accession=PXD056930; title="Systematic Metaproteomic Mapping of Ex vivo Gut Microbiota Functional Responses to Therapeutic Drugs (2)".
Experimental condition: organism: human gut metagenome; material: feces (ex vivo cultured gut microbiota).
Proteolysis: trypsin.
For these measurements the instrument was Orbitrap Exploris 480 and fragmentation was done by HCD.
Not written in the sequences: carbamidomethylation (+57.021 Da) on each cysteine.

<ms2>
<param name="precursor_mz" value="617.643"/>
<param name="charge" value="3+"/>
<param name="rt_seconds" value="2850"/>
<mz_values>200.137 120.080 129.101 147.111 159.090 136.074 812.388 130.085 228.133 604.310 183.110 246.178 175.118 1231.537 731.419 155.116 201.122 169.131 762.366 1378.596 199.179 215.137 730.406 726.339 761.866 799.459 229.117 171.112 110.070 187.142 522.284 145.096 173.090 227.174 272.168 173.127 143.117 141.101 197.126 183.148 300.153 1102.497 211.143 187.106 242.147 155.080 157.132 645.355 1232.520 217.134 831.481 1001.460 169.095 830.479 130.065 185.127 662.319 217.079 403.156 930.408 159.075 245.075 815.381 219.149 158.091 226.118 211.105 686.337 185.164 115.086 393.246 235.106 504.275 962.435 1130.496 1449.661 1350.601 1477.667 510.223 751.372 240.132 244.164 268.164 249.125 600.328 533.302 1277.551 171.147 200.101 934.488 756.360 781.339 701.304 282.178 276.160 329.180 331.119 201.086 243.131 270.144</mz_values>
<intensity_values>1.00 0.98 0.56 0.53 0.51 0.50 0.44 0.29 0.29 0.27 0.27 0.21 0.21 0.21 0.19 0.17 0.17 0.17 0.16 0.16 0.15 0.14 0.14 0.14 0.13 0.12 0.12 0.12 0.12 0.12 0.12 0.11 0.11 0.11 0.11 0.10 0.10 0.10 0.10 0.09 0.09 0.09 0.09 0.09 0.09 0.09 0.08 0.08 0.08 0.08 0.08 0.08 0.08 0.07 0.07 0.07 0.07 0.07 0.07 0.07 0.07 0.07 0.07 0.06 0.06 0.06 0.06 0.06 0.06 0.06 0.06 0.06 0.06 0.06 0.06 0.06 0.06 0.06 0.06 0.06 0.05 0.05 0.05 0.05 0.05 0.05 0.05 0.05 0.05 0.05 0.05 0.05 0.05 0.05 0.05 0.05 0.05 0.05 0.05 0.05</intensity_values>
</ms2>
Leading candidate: NLTAEDIRDSVDEFVK
Match confidence: 90%
Runners-up: -
PTMs: none
Calculated monoisotopic mass: 1849.9058 Da
Intensity explained: 40%
Bonds covered: 8 of 15
Measured neutral mass: 1849.907 Da
Order not shown by the fragments: N1-L2, E5-D6, I7-D12
Assignments:
m/z 120.08: imm. F
m/z 129.10: y1-H2O
m/z 130.09: y1-NH3
m/z 147.11: y1
m/z 197.13: y3^2+
m/z 200.14: a2
m/z 211.11: b2-NH3
m/z 228.13: b2
m/z 246.18: y2
m/z 329.18: b3
m/z 393.25: y3
m/z 504.28: y4-H2O
m/z 522.28: y4
m/z 604.31: y10^2+
m/z 726.34: y12^2+
m/z 761.87: y13^2+
m/z 762.37: y13^2+ isotope
m/z 812.39: y14^2+